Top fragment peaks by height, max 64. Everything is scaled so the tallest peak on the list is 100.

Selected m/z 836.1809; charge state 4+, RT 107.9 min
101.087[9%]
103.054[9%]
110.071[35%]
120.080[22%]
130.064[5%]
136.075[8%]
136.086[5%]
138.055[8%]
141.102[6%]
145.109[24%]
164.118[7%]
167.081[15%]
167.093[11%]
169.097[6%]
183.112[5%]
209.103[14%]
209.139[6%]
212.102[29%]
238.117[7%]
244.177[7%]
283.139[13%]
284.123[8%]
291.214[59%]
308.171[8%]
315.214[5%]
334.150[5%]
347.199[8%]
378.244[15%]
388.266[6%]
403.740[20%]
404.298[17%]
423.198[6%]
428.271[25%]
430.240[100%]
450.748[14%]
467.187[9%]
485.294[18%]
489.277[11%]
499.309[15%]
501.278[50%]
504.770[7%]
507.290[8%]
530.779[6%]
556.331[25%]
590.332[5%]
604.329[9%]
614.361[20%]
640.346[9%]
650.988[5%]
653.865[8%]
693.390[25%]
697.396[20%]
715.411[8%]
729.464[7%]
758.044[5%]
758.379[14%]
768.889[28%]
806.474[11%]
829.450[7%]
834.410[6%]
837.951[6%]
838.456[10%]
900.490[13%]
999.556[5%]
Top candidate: (+144.10)-VADALTNAVAHVDDMPNALSALSDLHAH(+57.02)K(+144.10)
Conf.: uncertain, 45%
Next best: (+144.10)-VADALTNAVAHVDDMPNALSALSDLH(+57.02)AHK(+144.10) [outside chance, 30%]; none of these [outside chance, 25%]
Neutral mass: 3340.694 Da
Marked peaks under the best match: 110.071 is Imm-H, 145.109 is whole tag, 209.103 is AH internal, 212.102 is PN internal, 244.177 is b1, 283.139 is PNA internal, 291.214 is y1, 308.171 is VAH internal, 315.214 is b2, 347.199 is y4²⁺, 403.740 is y5²⁺, 423.198 is AHVD internal, 430.240 is b3, 467.187 is HVDD internal, 485.294 is y2, 501.278 is b4, 504.770 is y7²⁺, 556.331 is y3, 604.329 is b11²⁺, 614.361 is b5, 640.346 is y10²⁺, 653.865 is b12²⁺, 693.390 is y4, 697.396 is b6-H2O, 715.411 is b6, 758.044 is y19³⁺, 768.889 is b14²⁺, 806.474 is y5, 829.450 is b7, 834.410 is b15²⁺, 837.951 is y14²⁺, 838.456 is y14²⁺+i, 900.490 is b8, 999.556 is b9

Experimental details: The biological material was derived from Homo sapiens. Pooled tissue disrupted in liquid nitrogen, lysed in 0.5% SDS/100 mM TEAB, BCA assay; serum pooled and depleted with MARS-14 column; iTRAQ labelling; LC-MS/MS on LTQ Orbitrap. Conditions of this sample: material: brain vessel tissue; groups in itraq mix: control and three intracranial aneurysm subgroups (pooled). Proteolytic enzyme: trypsin. Peptides were fragmented with HCD and the spectra were recorded on LTQ Orbitrap.